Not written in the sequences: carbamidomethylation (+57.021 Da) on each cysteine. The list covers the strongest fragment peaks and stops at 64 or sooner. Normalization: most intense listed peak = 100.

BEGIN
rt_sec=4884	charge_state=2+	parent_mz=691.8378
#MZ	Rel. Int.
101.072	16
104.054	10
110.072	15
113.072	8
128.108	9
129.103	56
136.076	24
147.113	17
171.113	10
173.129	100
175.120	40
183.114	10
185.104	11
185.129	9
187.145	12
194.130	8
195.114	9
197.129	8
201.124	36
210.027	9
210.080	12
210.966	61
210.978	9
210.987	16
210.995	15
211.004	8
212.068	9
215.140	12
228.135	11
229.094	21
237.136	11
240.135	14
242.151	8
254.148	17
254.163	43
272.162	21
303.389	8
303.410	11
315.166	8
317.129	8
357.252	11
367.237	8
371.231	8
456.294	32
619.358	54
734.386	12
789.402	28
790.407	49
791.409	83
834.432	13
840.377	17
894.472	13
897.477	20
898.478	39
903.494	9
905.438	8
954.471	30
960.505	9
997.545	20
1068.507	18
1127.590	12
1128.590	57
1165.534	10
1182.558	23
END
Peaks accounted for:
175.120	y(1) +R
456.294	y(4) +PAL
619.358	y(5) +Y
734.386	y(6) +D
791.409	y(7) +G
954.471	y(8) +Y
1068.507	y(9) +N
1182.558	y(10) +N
201.124	b(2) +TV
315.166	b(3) +N
1165.534	y(10)-NH3
183.114	b(2)-H2O
173.129	a(2)
136.076	Y immonium
Plausible peptides: {"TVNNYGDYPALR": "90%"}
Mods: none; Formula: C61H91N17O20; Theoretical neutral mass: 1381.6626 Da; Explained intensity: 36%; Bonds covered: 8 of 11; Protein match: Very long-chain-fatty-acid--CoA ligase bubblegum (bgm, Q9V3S9); Residues whose order the peaks leave open: T1-V2, P9-L11

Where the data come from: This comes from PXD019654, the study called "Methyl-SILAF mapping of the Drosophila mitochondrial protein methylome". The sample was sourced from Drosophila melanogaster. Proteolysis: trypsin. Peptides were fragmented with HCD.